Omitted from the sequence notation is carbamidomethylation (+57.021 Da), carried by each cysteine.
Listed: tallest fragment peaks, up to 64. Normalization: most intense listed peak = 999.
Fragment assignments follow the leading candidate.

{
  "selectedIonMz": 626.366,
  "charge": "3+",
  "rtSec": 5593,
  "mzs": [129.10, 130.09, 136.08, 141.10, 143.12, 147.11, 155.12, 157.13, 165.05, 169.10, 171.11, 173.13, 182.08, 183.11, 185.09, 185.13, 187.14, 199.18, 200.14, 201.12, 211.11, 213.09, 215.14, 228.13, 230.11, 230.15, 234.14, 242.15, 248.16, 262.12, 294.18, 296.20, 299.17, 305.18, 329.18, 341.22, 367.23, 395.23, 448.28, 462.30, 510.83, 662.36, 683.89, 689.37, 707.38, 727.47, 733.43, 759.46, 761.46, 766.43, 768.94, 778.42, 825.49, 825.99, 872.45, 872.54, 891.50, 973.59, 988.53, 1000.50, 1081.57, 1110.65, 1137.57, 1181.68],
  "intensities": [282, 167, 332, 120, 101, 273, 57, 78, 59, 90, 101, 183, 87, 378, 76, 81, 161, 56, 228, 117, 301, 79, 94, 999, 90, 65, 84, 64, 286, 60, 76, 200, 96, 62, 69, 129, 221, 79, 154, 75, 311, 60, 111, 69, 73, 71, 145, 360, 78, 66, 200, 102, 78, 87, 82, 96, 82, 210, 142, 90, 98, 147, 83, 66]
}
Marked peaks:
147.11,y1 +K
248.16,y2 +T
448.28,y4 +SI
759.46,y7 +PTI
872.54,y8 +L
973.59,y9 +T
1110.65,y10 +H
1181.68,y11 +A
683.89,y13++ +AN
733.43,y14++ +V
768.94,y15++ +A
825.49,y16++ +L
228.13,b2 +LN
341.22,b3 +L
129.10,y1-H2O
130.09,y1-NH3
230.15,y2-H2O
211.11,b2-NH3
395.23,b4-NH3
988.53,b10-NH3
200.14,a2
143.12,internal-AV-CO
157.13,internal-LA-CO
171.11,internal-AV
173.13,internal-IS-CO
183.11,internal-IS-H2O
185.13,internal-LA
187.14,internal-TL-CO
201.12,internal-IS
215.14,internal-TL
242.15,internal-AVA
299.17,internal-NLA
825.99,y16++ M+1
Leading candidate: LNLAVANAHTLPTISITK (firm)
Elemental formula: C84H145N23O25
Share of listed intensity explained: 66%
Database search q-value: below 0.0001
Source protein: 3'-phosphoadenosine 5'-phosphosulfate synthase 2a (LOC127377632, A0A8C4HH16)
Protein positions: 282-299
Species: Dicentrarchus labrax
Neutral mass: 1876.076 Da

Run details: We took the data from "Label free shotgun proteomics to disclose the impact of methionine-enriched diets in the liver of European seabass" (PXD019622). The sample was prepared from Dicentrarchus labrax. Sample details: material: liver; time: 85 days of feeding. For digestion, trypsin was used. The data come from Q Exactive.